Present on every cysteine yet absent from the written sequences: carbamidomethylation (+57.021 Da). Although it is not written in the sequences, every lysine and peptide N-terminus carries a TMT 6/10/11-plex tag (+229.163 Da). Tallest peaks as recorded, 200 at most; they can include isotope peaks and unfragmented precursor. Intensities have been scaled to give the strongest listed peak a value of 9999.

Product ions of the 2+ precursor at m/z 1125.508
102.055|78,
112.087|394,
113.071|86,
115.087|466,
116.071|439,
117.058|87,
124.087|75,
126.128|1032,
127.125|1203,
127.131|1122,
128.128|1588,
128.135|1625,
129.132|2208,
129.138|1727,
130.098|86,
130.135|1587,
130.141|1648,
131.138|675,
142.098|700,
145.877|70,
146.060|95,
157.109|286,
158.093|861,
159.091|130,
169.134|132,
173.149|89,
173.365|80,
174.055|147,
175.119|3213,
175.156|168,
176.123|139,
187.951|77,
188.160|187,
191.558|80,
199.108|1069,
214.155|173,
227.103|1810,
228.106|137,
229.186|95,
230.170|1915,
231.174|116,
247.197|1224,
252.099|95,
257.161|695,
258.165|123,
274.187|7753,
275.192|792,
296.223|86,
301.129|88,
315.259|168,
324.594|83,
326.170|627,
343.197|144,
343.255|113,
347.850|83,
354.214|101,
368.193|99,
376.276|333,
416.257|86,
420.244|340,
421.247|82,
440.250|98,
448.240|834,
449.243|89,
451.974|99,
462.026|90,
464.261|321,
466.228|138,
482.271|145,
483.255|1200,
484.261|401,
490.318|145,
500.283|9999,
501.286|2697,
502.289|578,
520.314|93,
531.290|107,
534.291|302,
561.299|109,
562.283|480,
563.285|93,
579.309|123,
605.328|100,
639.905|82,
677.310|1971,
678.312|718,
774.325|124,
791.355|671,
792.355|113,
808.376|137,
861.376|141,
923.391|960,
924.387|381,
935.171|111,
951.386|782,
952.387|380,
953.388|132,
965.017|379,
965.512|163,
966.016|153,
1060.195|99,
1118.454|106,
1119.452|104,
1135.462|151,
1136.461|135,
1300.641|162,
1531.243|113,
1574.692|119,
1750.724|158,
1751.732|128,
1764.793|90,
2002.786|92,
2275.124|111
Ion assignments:
| m/z | ion |
|---|---|
| 175.119 | y1 +R |
| 274.187 | y2 +V |
| 500.283 | y4 +PE |
| 448.240 | b1 +W[Dioxidation] |
| 562.283 | b2 +N |
| 677.310 | b3 +D |
| 791.355 | b4 +N |
| 951.386 | b5 +C |
| 1135.462 | b7 +PS |
| 1750.724 | b12 |
| 157.109 | y1-H2O |
| 158.093 | y1-NH3 |
| 257.161 | y2-NH3 |
| 482.271 | y4-H2O |
| 483.255 | y4-NH3 |
| 774.325 | b4-NH3 |
| 420.244 | a1 |
| 534.291 | a2 |
| 923.391 | a5 |
| 199.108 | int PE-CO |
| 227.103 | int PE |
| 301.129 | int WN |
| 326.170 | int PEV |
| 102.055 | Imm-E |
| 112.087 | Imm-R-NH3 |
| 159.091 | Imm-W |
| 230.170 | whole tag |
| 126.128 | reporter ion |
| 127.125 | reporter ion |
| 127.131 | reporter ion |
| 128.128 | reporter ion |
| 128.135 | reporter ion |
| 129.132 | reporter ion |
| 129.138 | reporter ion |
| 130.135 | reporter ion |
| 130.141 | reporter ion |
| 131.138 | reporter ion |
| 176.123 | y1 M+1 |
| 228.106 | int PE M+1 |
| 231.174 | whole tag M+1 |
| 258.165 | y2-NH3 M+1 |
| 275.192 | y2 M+1 |
| 421.247 | a1 M+1 |
| 449.243 | b1 M+1 |
| 484.261 | y4-NH3 M+1 |
| 501.286 | y4 M+1 |
| 502.289 | y4 M+2 |
| 563.285 | b2 M+1 |
| 678.312 | b3 M+1 |
| 792.355 | b4 M+1 |
| 924.387 | a5 M+1 |
| 952.387 | b5 M+1 |
| 953.388 | b5 M+2 |
| 1136.461 | b7 M+1 |
| 1751.732 | b12 M+1 |
First choice: W[Dioxidation]NDNCPSWNTVDPEVR (highly likely, 90%)
Theoretical neutral mass: 2249.0010 Da; Cleavages seen: 9 of 15; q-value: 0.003; Observed mass: 2249.001 Da; Stretches of unproven order: P6-S7, W8-D12, P13-E14

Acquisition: The material is from Mus musculus. The enzyme used for digestion was trypsin. How were the spectra acquired? On Q Exactive, using HCD.